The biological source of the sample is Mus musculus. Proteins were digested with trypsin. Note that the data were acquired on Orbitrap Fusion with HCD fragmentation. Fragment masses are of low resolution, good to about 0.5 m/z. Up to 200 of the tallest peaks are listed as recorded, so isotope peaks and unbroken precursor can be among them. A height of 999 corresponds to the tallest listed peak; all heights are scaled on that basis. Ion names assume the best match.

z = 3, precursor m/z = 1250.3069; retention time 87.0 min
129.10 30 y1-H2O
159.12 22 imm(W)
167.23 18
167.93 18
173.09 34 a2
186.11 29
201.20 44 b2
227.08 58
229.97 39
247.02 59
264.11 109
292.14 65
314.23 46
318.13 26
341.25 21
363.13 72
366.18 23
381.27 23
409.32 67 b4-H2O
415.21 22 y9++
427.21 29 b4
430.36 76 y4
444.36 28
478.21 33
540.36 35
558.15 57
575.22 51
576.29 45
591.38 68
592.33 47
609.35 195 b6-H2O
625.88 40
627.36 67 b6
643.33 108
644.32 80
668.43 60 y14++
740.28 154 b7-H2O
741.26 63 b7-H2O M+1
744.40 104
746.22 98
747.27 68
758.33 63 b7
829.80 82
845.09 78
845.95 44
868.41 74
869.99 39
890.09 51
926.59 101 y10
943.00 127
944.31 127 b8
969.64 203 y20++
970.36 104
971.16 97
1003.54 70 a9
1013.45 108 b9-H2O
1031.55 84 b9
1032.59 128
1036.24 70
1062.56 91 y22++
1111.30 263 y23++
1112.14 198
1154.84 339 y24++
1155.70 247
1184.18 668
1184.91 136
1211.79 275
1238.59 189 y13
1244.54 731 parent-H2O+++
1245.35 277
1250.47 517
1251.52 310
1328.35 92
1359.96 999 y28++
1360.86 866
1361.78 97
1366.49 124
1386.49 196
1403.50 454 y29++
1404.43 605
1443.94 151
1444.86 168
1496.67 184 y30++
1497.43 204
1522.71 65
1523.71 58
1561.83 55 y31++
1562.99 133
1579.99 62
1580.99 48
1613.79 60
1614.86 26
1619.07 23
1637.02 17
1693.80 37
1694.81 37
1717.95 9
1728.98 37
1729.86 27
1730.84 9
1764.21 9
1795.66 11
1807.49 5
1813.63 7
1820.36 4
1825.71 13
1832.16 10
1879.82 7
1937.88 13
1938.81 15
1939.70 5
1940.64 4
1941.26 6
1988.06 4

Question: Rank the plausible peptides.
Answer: SLPESLMWSPSLISPSVPSTESTPSPKPGAAEAPSVK (confidence 99%)

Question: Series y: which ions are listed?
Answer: y4, y9, y10, y13, y14, y20, y22, y23, y24, y28, y29, y30 and y31.

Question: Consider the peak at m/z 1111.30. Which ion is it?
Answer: For m/z 1111.30, the assignment is y23++: the last 23 residues (PSVPSTESTPSPKPGAAEAPSVK), charge 2+.

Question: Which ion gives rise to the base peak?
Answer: The peak at m/z 1359.96 belongs to y28++, i.e. the last 28 residues (PSLISPSVPSTESTPSPKPGAAEAPSVK), charge 2+.

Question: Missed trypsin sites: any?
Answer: None were missed.